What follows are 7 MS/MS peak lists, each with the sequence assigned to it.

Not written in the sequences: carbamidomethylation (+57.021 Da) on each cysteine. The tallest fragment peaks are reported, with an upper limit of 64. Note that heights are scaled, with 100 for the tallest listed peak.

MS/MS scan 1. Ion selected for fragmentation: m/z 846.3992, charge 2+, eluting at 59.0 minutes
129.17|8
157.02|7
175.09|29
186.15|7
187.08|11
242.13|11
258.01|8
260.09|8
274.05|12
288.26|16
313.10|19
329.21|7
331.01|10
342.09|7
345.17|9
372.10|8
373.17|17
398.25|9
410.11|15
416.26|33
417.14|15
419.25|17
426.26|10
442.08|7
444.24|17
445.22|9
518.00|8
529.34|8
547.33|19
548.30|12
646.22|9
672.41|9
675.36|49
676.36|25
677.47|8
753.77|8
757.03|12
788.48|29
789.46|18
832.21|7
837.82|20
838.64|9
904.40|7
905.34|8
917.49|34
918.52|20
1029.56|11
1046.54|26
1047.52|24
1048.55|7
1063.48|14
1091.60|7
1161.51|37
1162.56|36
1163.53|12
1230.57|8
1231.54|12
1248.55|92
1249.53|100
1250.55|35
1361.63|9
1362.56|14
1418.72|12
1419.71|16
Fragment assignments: {"157.02": "y1-H2O", "175.09": "y1", "187.08": "b2", "274.05": "b3", "288.26": "y2", "313.10": "b4-H2O", "331.01": "b4", "416.26": "a5", "419.25": "y3", "426.26": "b5-H2O", "444.24": "b5", "529.34": "y4-H2O", "547.33": "y4", "646.22": "b7", "672.41": "y11-H2O++", "675.36": "y5", "676.36": "y5 13C", "788.48": "y6", "789.46": "y6 13C", "904.40": "b9", "917.49": "y7", "918.52": "y7 13C", "1029.56": "y8-NH3", "1046.54": "y8", "1161.51": "y9", "1230.57": "y10-H2O", "1231.54": "y10-NH3", "1248.55": "y10", "1361.63": "y11", "1418.72": "y12"}
Match: AN(deam)SGLSDEEIQQMIR (probable, 95%)
Intensity explained: 55% | Bonds covered: 13 of 14 | Measured neutral mass: 1690.784 Da

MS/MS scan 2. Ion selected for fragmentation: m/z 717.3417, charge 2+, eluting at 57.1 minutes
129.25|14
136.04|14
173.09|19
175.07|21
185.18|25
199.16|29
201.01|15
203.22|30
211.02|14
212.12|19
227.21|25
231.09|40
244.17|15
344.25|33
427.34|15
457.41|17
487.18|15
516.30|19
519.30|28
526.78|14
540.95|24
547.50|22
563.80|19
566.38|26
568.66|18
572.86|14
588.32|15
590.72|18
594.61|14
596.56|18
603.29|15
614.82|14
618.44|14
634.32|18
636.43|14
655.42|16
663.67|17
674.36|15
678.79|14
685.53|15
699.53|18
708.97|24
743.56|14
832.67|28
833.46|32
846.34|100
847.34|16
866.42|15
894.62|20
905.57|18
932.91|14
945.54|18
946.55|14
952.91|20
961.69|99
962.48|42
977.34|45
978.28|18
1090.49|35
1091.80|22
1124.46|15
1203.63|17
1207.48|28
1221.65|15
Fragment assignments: {"175.07": "y1", "203.22": "a2", "231.09": "b2", "344.25": "b3", "457.41": "b4", "519.30": "y5", "588.32": "b5", "634.32": "y6", "846.34": "y8", "847.34": "y8 13C", "977.34": "y9", "978.28": "y9 13C", "1090.49": "y10", "1203.63": "y11"}
Match: MVLIMPDN(deam)GSAER (secure, 98%)
Intensity explained: 30% | Bonds covered: 7 of 12 | Measured neutral mass: 1432.669 Da

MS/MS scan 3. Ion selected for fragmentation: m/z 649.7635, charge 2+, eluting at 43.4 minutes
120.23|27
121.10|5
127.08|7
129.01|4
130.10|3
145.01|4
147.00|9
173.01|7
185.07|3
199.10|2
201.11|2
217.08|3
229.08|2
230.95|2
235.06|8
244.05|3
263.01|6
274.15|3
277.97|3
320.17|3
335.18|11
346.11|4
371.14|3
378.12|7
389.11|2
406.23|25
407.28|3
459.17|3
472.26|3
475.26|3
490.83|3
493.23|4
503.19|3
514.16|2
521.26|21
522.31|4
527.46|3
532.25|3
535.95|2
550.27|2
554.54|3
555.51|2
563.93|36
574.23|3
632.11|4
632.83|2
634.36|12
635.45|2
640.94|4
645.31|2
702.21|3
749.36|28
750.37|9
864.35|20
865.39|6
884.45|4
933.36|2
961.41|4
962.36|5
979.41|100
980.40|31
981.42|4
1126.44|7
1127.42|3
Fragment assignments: {"120.23": "Imm-F", "129.01": "y1-H2O", "145.01": "a2", "147.00": "y1", "173.01": "b2", "320.17": "b3", "335.18": "y3", "389.11": "y4-NH3", "406.23": "y4", "503.19": "y5-H2O", "521.26": "y5", "532.25": "b5-H2O", "550.27": "b5", "563.93": "y10++", "634.36": "y6", "635.45": "y6 13C", "749.36": "y7", "750.37": "y7 13C", "864.35": "y8", "961.41": "y9-H2O", "962.36": "y9-NH3", "979.41": "y9", "980.40": "y9 13C", "1126.44": "y10", "1127.42": "y10 13C"}
Match: GDFN(deam)DDIDAGMK (secure, 98%)
Intensity explained: 74% | Bonds covered: 9 of 11 | Measured neutral mass: 1297.512 Da

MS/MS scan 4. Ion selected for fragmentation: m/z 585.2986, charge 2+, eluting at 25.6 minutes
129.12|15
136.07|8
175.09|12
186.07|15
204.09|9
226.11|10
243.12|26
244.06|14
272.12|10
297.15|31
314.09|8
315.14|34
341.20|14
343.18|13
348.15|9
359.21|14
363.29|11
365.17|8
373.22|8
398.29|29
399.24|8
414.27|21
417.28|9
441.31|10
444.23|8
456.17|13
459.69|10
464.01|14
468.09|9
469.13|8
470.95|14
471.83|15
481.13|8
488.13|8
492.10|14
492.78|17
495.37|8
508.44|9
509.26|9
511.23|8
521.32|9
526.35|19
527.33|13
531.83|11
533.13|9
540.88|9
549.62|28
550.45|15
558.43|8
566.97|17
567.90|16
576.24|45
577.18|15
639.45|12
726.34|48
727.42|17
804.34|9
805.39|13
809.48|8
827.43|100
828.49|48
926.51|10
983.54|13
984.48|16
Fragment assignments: {"129.12": "y1-H2O", "186.07": "y2-H2O", "204.09": "y2", "226.11": "b3-H2O", "244.06": "b3", "315.14": "a4", "341.20": "y3", "343.18": "b4", "398.29": "y4", "399.24": "y4 13C", "414.27": "y8++", "444.23": "b5", "509.26": "y5-NH3", "526.35": "y5", "576.24": "precursor-H2O++", "639.45": "y6", "726.34": "y7", "727.42": "y7 13C", "827.43": "y8", "828.49": "y8 13C", "926.51": "y9", "983.54": "y10"}
Match: AN(deam)GVTSLQGHGK (probable, 90%)
Intensity explained: 50% | Bonds covered: 9 of 11 | Measured neutral mass: 1168.583 Da

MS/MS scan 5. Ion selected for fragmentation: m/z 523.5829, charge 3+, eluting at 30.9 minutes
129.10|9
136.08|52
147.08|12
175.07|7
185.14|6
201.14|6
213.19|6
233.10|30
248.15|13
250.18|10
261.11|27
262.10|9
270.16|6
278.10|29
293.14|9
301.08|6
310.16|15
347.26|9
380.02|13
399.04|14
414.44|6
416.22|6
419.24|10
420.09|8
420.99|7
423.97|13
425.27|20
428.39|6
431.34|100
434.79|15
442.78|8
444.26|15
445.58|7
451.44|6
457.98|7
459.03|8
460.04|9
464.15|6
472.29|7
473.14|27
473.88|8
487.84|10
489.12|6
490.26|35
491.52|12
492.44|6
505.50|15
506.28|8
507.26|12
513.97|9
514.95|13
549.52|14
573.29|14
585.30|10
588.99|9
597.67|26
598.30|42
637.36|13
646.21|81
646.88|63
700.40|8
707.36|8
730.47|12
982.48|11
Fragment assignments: {"129.10": "y1-H2O", "136.08": "Imm-Y", "147.08": "y1", "248.15": "y2", "250.18": "a2", "261.11": "b2-NH3", "278.10": "b2", "293.14": "y5++", "347.26": "y3", "431.34": "y13+++", "434.79": "y8++", "444.26": "a4", "472.29": "b4", "549.52": "y11++", "585.30": "y5", "597.67": "y12++", "646.21": "y13++", "700.40": "y6", "982.48": "y10"}
Match: YNPPN(deam)GGPADTHVTK (secure, 98%)
Intensity explained: 45% | Bonds covered: 10 of 14 | Measured neutral mass: 1567.727 Da

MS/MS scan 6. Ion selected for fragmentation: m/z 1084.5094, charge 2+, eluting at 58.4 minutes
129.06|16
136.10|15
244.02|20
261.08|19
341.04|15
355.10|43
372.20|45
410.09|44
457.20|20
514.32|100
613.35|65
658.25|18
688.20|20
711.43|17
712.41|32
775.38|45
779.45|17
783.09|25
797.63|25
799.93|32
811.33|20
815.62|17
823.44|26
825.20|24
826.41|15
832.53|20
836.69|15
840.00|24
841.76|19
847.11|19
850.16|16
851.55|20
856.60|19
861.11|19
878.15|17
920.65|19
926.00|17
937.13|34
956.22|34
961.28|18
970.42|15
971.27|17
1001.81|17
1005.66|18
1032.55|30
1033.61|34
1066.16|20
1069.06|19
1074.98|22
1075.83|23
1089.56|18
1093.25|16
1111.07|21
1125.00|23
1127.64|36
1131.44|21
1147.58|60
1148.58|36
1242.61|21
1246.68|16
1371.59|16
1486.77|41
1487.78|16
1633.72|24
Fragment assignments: {"129.06": "y1-H2O", "136.10": "Imm-Y", "244.02": "b2", "261.08": "y2", "355.10": "b3-NH3", "372.20": "b3", "457.20": "y4", "514.32": "y5", "613.35": "y6", "712.41": "y7", "1075.83": "precursor-H2O++", "1127.64": "y11", "1242.61": "y12", "1371.59": "y13", "1486.77": "y14", "1487.78": "y14 13C", "1633.72": "y15"}
Match: QDQYFDEDTSNLVVGPVNK (secure, 99%)
Intensity explained: 34% | Bonds covered: 12 of 18 | Measured neutral mass: 2167.004 Da

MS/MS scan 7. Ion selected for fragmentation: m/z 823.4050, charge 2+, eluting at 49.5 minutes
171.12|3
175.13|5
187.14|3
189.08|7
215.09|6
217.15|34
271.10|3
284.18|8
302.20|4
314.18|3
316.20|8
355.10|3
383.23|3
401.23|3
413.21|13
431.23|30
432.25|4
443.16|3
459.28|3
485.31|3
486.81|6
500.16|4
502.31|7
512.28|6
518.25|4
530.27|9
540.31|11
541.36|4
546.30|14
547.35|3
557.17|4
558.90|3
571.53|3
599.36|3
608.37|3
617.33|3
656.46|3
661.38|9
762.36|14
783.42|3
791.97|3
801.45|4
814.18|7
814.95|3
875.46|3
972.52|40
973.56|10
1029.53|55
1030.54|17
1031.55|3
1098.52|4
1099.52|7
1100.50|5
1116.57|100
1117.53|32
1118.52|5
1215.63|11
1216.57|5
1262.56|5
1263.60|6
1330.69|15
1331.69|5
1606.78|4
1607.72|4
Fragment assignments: {"171.12": "y1-H2O", "217.15": "b2", "271.10": "y2-NH3", "316.20": "b3", "413.21": "b4-H2O", "431.23": "b4", "432.25": "b4 13C", "459.28": "y4", "486.81": "y9++", "502.31": "a5", "512.28": "b5-H2O", "530.27": "b5", "546.30": "y5", "547.35": "y5 13C", "558.90": "y11++", "608.37": "y12++", "617.33": "b6", "661.38": "y6", "762.36": "y7", "875.46": "y8", "972.52": "y9", "973.56": "y9 13C", "1029.53": "y10", "1030.54": "y10 13C", "1098.52": "y11-H2O", "1099.52": "y11-NH3", "1100.50": "b11", "1116.57": "y11", "1117.53": "y11 13C", "1215.63": "y12", "1330.69": "y13", "1331.69": "y13 13C"}
Match: SEVDVSGPLTDSGNVR(me) (probable, 90%)
Intensity explained: 78% | Bonds covered: 11 of 15 | Measured neutral mass: 1644.795 Da

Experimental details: Peptides were generated by digestion with trypsin. Run on Orbitrap Fusion, fragmented with HCD. Fragment m/z values are accurate only to about 0.5.